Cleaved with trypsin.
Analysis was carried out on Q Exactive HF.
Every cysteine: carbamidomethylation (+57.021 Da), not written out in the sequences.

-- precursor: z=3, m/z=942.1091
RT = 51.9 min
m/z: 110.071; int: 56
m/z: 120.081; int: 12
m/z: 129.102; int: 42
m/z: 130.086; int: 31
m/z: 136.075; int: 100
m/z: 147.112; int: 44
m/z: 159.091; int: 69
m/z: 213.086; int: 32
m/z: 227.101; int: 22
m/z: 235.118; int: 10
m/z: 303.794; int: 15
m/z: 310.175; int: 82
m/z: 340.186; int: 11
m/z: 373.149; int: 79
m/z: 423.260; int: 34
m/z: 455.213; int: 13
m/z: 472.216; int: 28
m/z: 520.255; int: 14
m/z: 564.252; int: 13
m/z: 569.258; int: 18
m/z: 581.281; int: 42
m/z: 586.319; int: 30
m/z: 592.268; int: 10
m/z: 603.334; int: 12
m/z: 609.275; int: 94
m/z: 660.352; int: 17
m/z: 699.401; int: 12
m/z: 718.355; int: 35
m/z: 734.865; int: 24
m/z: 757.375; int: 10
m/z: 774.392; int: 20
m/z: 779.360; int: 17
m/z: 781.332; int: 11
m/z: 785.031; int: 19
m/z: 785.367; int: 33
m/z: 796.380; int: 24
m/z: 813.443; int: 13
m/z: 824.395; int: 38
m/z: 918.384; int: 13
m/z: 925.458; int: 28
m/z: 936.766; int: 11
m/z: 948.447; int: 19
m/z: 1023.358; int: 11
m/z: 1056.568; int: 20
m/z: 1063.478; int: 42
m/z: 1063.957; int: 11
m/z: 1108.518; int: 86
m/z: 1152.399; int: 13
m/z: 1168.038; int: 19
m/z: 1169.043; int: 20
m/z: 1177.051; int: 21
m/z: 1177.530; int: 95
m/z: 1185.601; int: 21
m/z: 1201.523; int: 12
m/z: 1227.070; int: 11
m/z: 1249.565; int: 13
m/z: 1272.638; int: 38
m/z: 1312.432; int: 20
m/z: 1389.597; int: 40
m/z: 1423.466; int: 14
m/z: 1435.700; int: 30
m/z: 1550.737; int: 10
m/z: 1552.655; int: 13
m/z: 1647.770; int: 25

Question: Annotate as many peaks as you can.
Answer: 147.112 y_1 +K, 310.175 y_2 +Y, 423.260 y_3 +L, 586.319 y_4 +Y, 699.401 y_5 +L, 813.443 y_6 +N, 1056.568 y_8 +DK, 1185.601 y_9 +E, 1272.638 y_10 +S, 1435.700 y_11 +Y, 718.355 y_11^2, 1550.737 y_12 +D, 1647.770 y_13 +P, 824.395 y_13^2, 1108.518 y_18^2, 1177.051 y_19^2 +H, 373.149 b_3 +GEW, 472.216 b_4 +V, 609.275 b_5 +H, 948.447 b_8 +PEI, 1063.478 b_9 +D, 1177.530 b_10 +N, 1389.597 b_12 +PD, 1552.655 b_13 +Y, 1201.523 b_20^2, 129.102 y_1-H2O, 130.086 y_1-NH3, 1168.038 y_19-H2O^2, 1249.565 b_21-NH3^2, 581.281 a_5, 213.086 int PD, 227.101 int PE, 235.118 int HP, 340.186 int PEI, 455.213 int PEID, 110.071 immonium H, 136.075 immonium Y, 159.091 immonium W

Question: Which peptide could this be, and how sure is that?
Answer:
  GEWVHPEIDNPDYSEDKNLYLYK, probability 99%